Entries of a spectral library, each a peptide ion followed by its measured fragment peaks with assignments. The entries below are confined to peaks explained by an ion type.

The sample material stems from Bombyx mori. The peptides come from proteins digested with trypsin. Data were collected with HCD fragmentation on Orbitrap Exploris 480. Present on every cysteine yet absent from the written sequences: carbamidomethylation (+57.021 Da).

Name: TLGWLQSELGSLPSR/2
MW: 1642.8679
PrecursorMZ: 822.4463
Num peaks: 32
159.092 671 immonium W
175.120 177 y1
185.093 80 PS internal
187.145 661 a2
201.124 50 SL internal
215.140 293 b2
216.116 193 GW-CO internal
242.151 85 LQ internal
244.109 408 GW internal
254.151 46 b3-H2O
272.160 225 b3
342.177 85 y3-NH3
357.194 140 LGW internal
359.205 448 y3
430.247 262 a4
440.229 90 b4-H2O
458.241 187 b4
472.290 116 y4
543.334 48 a5
553.314 76 b5-H2O
559.322 97 y5
571.326 96 b5
616.344 396 y6
729.429 336 y7
858.472 235 y8
945.504 894 y9
1055.554 159 y10-H2O
1056.542 212 y10-NH3
1073.563 999 y10
1186.647 899 y11
1372.729 88 y12
1429.748 404 y13
Chance of being right: 0.99